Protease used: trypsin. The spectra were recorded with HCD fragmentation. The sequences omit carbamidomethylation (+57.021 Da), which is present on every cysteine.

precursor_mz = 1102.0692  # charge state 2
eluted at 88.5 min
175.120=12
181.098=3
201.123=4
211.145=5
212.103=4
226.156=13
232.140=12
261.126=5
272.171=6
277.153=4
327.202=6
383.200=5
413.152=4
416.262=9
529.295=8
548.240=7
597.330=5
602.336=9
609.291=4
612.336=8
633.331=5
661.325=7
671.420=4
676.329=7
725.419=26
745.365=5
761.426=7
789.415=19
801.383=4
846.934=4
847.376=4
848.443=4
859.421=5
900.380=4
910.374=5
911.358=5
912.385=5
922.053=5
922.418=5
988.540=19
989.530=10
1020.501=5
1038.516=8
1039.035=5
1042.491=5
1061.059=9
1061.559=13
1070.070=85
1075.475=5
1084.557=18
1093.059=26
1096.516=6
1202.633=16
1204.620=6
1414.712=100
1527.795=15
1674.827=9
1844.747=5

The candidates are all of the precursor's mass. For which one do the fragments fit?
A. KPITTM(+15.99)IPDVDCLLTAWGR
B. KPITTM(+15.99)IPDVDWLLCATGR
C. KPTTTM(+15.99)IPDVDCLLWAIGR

Option C.

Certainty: confident, 98%
Labelled peaks:
175.120 → y1
211.145 → int(IP)
226.156 → b2
232.140 → y2
261.126 → int(M(+15.99)I)
327.202 → b3
416.262 → y4
529.295 → b5
548.240 → int(PTTTM(+15.99))
602.336 → y5
612.336 → b6-64
661.325 → int(PTTTM(+15.99)I)
676.329 → b6
725.419 → b7-64
761.426 → a7
789.415 → b7
988.540 → y8
1070.070 → precursor-64^2
1093.059 → precursor-18^2
1202.633 → y10
1414.712 → y12
1527.795 → y13
1674.827 → y14